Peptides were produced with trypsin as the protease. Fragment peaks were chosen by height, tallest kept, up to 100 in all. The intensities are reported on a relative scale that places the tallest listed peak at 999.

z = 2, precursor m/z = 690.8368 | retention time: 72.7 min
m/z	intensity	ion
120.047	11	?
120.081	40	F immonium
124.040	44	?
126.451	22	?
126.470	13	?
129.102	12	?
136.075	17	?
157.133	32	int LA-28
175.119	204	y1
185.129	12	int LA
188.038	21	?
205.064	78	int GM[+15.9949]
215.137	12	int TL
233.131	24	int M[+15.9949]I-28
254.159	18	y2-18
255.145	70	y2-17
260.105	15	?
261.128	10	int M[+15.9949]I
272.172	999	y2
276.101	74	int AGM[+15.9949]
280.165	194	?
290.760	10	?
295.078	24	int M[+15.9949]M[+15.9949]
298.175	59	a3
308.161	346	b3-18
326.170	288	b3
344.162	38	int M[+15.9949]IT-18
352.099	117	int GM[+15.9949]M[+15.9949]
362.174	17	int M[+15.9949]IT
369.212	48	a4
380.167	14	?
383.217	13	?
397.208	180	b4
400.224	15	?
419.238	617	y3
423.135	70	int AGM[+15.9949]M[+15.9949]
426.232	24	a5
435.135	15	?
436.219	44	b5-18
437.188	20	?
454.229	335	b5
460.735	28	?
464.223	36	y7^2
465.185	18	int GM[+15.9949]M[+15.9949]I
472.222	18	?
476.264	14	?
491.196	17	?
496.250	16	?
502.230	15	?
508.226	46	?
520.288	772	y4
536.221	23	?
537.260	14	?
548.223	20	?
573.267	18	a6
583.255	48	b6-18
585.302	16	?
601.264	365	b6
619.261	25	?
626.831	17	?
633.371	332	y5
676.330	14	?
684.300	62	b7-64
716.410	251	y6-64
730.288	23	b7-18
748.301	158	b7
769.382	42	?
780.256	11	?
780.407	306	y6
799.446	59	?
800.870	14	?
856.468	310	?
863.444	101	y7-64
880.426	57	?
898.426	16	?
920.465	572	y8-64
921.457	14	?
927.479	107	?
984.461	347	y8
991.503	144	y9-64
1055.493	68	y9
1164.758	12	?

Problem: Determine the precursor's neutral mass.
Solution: 1379.659 Da [(m/z − 1.00728) × 2].

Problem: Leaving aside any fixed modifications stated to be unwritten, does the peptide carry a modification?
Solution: Yes. Reportable: cyclisation to pyroglutamate on the N-terminus, oxidation on M6 and oxidation on M7.

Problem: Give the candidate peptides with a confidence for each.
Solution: [-17.0265]-QTLAGM[+15.9949]M[+15.9949]ITFPR (firm)

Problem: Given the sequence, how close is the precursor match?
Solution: From the calculated m/z, 690.8361, an error of +0.9 ppm follows.

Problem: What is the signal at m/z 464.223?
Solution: The ion observed at m/z 464.223 is y7^2. It represents the last 7 residues (MMITFPR), charge 2+.

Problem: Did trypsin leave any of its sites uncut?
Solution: Zero missed sites.